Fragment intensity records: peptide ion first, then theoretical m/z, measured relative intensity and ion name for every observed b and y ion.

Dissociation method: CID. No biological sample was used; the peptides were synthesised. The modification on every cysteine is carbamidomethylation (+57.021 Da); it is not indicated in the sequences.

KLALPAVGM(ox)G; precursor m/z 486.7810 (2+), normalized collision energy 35
223.075	4	y2+
242.186	2	b2+
262.184	3	b5++
280.096	31	y3+
313.223	12	b3+
375.747	3	b8++
379.165	9	y4+
426.307	100	b4+
449.265	55	b9++
523.360	2	b5+
547.254	99	y6+
594.397	12	b6+
660.339	16	y7+
693.466	50	b7+
731.376	2	y8+
750.487	7	b8+

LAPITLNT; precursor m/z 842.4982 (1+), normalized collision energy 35
395.265	2	b4+
448.240	5	y4+
496.313	6	b5+
609.397	23	b6+
658.377	100	y6+
723.440	13	b7+
729.414	8	y7+

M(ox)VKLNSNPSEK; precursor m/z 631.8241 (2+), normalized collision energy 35
247.111	12	b2+
276.155	6	y2+
345.186	2	b6++
363.187	6	y3+
375.206	8	b3+
388.183	2	y7++
402.208	4	b7++
444.725	6	y8++
450.734	4	b8++
460.240	52	y4+
488.290	21	b4+
494.250	4	b9++
508.772	52	y9++
558.771	12	b10++
574.283	33	y5+
602.333	17	b5+
661.315	23	y6+
689.365	8	b6+
775.358	77	y7+
803.408	38	b7+
888.442	100	y8+
900.461	2	b8+
987.493	10	b9+
1016.537	38	y9+
1115.605	12	y10+
1116.535	27	b10+

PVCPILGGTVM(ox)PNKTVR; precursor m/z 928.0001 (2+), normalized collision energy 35
357.159	4	b3+
567.296	3	b5+
644.856	1	y12++
680.380	8	b6+
701.398	2	y13++
714.426	11	y6+
737.401	3	b7+
740.886	2	b14++
749.924	12	y14++
794.423	2	b8+
829.939	19	y15++
840.944	2	b16++
861.461	5	y7+
879.474	3	y16++
895.471	100	b9+
960.530	2	y8+
994.539	1	b10+
1061.577	1	y9+
1118.599	5	y10+
1141.574	2	b11+
1175.620	18	y11+
1288.704	7	y12+
1352.670	1	b13+
1480.765	2	b14+
1498.841	10	y14+
1680.881	2	b16+

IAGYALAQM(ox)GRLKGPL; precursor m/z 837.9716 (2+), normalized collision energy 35
286.176	13	y3+
414.271	20	y4+
476.250	33	b5+
527.355	13	y5+
543.808	20	y10++
574.798	20	b11++
589.334	20	b6+
600.350	13	y11++
631.340	13	b12++
635.869	13	y12++
660.372	13	b7+
683.456	13	y6+
695.387	47	b13++
717.400	13	y13++
723.898	100	b14++
740.478	40	y7+
745.911	53	y14++
772.424	27	b15++
781.430	33	y15++
788.430	20	b8+
887.513	27	y8+
935.466	13	b9+
1015.572	33	y9+
1086.609	67	y10+
1148.588	27	b11+
1199.693	33	y11+
1261.672	40	b12+
1270.730	13	y12+
1389.767	33	b13+
1446.789	7	b14+

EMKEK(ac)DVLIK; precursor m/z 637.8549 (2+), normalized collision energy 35
260.197	18	y2+
261.090	2	b2+
373.281	12	y3+
389.185	3	b3+
443.766	1	y7++
451.718	2	b7++
472.349	82	y4+
507.813	75	y8++
518.228	7	b4+
564.802	4	b9++
573.334	100	y9++
587.376	15	y5+
688.333	5	b5+
757.482	24	y6+
803.360	36	b6+
886.524	52	y7+
902.429	6	b7+
1014.619	14	y8+
1015.513	16	b8+
1128.597	23	b9+
1145.660	1	y9+

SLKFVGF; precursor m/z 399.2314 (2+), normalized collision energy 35
166.086	15	y1+
201.123	29	b2+
223.108	21	y2+
322.176	2	y3+
329.218	1	b3+
355.715	2	y6++
469.245	3	y4+
476.287	2	b4+
575.355	27	b5+
597.340	100	y5+
632.377	23	b6+
710.424	1	y6+

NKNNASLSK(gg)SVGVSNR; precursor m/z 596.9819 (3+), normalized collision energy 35
188.601	2	y3++
243.145	5	b2+
271.638	1	b5++
289.162	2	y2+
316.180	2	y6++
357.188	3	b3+
376.194	19	y3+
471.231	4	b4+
475.262	12	y4+
480.765	6	y8++
524.281	20	y9++
532.284	100	y5+
536.281	16	b9++
542.268	8	b5+
579.797	23	b10++
580.823	11	y10++
624.339	9	y11++
629.300	34	b6+
631.352	21	y6+
657.842	5	b12++
659.857	4	y12++
707.376	12	b13++
716.879	7	y13++
718.384	30	y7+
742.384	16	b7+
750.892	4	b14++
773.900	20	y14++
807.913	2	b15++
829.416	8	b8+
837.948	4	y15++
960.522	2	y8+
1047.554	3	y9+

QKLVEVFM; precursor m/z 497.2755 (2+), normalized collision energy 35
150.058	18	y1+
235.160	5	b4++
297.127	90	y2+
299.682	3	b5++
349.216	3	b6++
370.245	5	b3+
396.195	26	y3+
422.750	71	b7++
433.246	24	y7++
469.313	100	b4+
525.238	34	y4+
598.356	11	b5+
624.306	11	y5+
697.424	53	b6+
737.390	8	y6+
844.493	53	b7+
865.485	3	y7+

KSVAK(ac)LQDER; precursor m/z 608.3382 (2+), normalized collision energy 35
175.119	5	y1+
216.134	2	b2+
278.676	2	b5++
304.162	77	y2+
315.203	1	b3+
330.669	1	y5++
386.240	4	b4+
415.722	2	y6++
419.188	10	y3+
451.241	2	y7++
456.761	2	b8++
500.775	2	y8++
521.282	6	b9++
544.291	10	y9++
547.247	12	y4+
556.345	8	b5+
660.331	19	y5+
669.429	10	b6+
797.488	5	b7+
830.437	15	y6+
901.474	18	y7+
912.515	100	b8+
1000.542	10	y8+
1041.557	8	b9+
1087.574	35	y9+

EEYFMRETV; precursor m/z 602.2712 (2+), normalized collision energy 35
219.134	5	y2+
252.642	5	y4++
259.092	8	b2+
318.163	5	y5++
348.177	10	y3+
391.697	46	y6++
422.156	15	b3+
428.687	5	b6++
473.229	36	y7++
493.208	3	b7++
504.278	36	y4+
537.750	21	y8++
543.732	100	b8++
569.224	15	b4+
635.318	33	y5+
782.387	18	y6+
945.450	13	y7+
985.408	3	b7+
1074.492	3	y8+
1086.456	5	b8+

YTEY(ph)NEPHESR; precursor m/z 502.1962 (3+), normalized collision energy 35
175.119	5	y1+
262.151	8	y2+
265.118	22	b2+
313.156	41	y5++
377.678	2	y6++
391.194	8	y3+
394.161	2	b3+
434.699	7	y7++
528.253	4	y4+
556.214	28	y8++
557.698	4	b8++
620.735	100	y9++
622.219	5	b9++
625.305	17	y5+
637.191	3	b4+
665.735	2	b10++
671.259	59	y10++
751.233	1	b5+
754.348	1	y6+
868.391	1	y7+
880.276	4	b6+

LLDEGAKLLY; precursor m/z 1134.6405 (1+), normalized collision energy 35
471.245	2	b4+
528.266	1	b5+
536.344	6	y4+
599.304	12	b6+
607.381	1	y5+
664.403	5	y6+
727.398	29	b7+
793.445	7	y7+
840.483	72	b8+
908.472	7	y8+
953.567	100	b9+